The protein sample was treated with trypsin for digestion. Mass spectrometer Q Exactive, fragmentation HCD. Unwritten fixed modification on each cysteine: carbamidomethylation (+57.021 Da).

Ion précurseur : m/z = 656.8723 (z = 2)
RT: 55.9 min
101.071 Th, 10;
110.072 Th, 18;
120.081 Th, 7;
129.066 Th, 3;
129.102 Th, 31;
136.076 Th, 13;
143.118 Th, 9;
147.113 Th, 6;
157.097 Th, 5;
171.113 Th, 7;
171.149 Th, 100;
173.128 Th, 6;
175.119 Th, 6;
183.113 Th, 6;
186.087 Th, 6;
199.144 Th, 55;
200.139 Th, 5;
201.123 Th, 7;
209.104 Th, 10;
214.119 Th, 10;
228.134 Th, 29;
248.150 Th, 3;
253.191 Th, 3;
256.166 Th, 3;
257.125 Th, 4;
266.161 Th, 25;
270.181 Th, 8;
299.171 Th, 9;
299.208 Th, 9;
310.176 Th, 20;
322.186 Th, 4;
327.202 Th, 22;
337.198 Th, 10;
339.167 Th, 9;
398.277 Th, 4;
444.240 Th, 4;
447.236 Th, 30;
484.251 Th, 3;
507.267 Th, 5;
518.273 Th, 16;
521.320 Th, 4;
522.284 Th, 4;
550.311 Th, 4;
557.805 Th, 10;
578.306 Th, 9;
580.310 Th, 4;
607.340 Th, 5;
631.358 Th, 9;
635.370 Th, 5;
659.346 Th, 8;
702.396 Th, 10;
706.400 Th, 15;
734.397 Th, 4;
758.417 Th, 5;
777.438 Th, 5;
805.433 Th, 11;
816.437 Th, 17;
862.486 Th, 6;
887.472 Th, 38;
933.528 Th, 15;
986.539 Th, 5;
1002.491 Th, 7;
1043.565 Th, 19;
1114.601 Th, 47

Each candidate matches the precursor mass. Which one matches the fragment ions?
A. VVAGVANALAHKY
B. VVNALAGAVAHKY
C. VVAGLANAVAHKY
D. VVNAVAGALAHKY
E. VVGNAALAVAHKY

(A)

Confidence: near certain, 99%
Assignments: 310.176 is y2 +KY, 447.236 is y3 +H, 518.273 is y4 +A, 631.358 is y5 +L, 702.396 is y6 +A, 816.437 is y7 +N, 887.472 is y8 +A, 444.240 is y8^2+, 986.539 is y9 +V, 1043.565 is y10 +G, 522.284 is y10^2+, 1114.601 is y11 +A, 557.805 is y11^2+, 607.340 is y12^2+ +V, 199.144 is b2 +VV, 270.181 is b3 +A, 327.202 is b4 +G, 171.149 is a2, 299.208 is a4, 101.071 is AG-28 internal, 129.066 is AG internal, 129.102 is GV-28 internal, 143.118 is VA-28 internal, 157.097 is GV internal, 171.113 is VA internal, 186.087 is AN internal, 209.104 is AH internal, 228.134 is VAG internal, 256.166 is ALA internal, 257.125 is ANA internal, 266.161 is HK internal, 299.171 is NAL internal, 322.186 is LAH internal, 337.198 is AHK internal, 110.072 is immonium H, 136.076 is immonium Y